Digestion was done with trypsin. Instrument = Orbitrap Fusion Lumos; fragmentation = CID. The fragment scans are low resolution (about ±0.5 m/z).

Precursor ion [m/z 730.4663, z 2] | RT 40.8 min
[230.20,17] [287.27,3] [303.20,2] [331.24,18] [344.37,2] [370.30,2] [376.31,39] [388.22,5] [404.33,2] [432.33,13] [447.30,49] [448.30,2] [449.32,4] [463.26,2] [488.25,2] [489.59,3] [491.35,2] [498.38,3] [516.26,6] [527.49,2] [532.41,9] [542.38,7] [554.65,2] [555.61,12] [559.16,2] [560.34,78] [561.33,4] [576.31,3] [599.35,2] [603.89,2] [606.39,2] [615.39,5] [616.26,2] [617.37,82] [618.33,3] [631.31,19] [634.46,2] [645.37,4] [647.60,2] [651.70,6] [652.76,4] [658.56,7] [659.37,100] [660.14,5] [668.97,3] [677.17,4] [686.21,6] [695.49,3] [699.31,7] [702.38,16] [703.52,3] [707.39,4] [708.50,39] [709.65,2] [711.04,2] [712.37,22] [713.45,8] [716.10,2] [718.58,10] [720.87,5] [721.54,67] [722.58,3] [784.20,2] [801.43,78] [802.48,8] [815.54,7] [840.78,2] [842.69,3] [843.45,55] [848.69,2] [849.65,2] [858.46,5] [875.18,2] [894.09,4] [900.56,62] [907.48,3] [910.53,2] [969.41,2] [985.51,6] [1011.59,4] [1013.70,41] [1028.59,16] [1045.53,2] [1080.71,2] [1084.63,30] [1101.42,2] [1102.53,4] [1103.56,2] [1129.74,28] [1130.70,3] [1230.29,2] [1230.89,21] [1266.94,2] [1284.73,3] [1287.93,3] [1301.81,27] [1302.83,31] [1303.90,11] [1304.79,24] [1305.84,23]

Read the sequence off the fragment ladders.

In neutral form, the 2+ precursor at m/z 730.4663 has a mass of 1458.918 Da.

y ladder, read from the C-terminal end, beginning with water plus a proton (19.018):
y1 376.31: +357.29 = K(+229.16)
y2 447.30: +70.99 = A
y4 617.37: +170.07 = perhaps A + V, or G + L/I (order unknown)
y6 801.43: +184.06 = perhaps A + L/I, or P + S (order unknown)
y7 900.56: +99.13 = V
y8 1028.59: +128.03 = Q
y9 1129.74: +101.15 = T
Whole peptide (MH+) minus the last y ion: 330.19 = T with the terminal +229.16

b ions read from the N-terminal end; the starting point is a proton (1.007):
b1 331.24: +330.23 = T with the terminal +229.16
b2 432.33: +101.09 = T
b4 659.37: +227.04 = perhaps A + R, or L/I + N, or Q + V (order unknown)
b6 843.45: +184.08 = perhaps A + L/I, or P + S (order unknown)
b8 1013.70: +170.25 = perhaps A + V, or G + L/I (order unknown)
b9 1084.63: +70.93 = A
MH+ less water exceeds the last b ion by 357.28, corresponding to K(+229.16)

Together the steps give (+229.16)-TTQV{184.08}{170.25}AK(+229.16), with each open stretch written as its mass.

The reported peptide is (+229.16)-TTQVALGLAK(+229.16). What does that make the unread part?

184.08: AL, 184.121 by calculation
170.25: GL, 170.106 by calculation
The whole peptide comes to 1458.918 Da, against 1458.918 measured.

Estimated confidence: 99%
Annotated peaks:
| m/z | ion |
|---|---|
| 303.20 | a1 |
| 331.24 | b1 |
| 376.31 | y1 |
| 404.33 | a2 |
| 432.33 | b2 |
| 447.30 | y2 |
| 448.30 | y2 iso1 |
| 532.41 | a3 |
| 560.34 | y3 or b3 |
| 599.35 | y4-H2O |
| 617.37 | y4 |
| 618.33 | y4 iso1 |
| 631.31 | a4 |
| 659.37 | b4 |
| 702.38 | a5 |
| 712.37 | b5-H2O |
| 713.45 | b5-H2O iso1 |
| 721.54 | parent-H2O 2+ |
| 801.43 | y6 |
| 802.48 | y6 iso1 |
| 815.54 | a6 |
| 843.45 | b6 |
| 900.56 | y7 |
| 1011.59 | y8-NH3 |
| 1013.70 | b8 |
| 1028.59 | y8 |
| 1084.63 | b9 |
| 1129.74 | y9 |
| 1130.70 | y9 iso1 |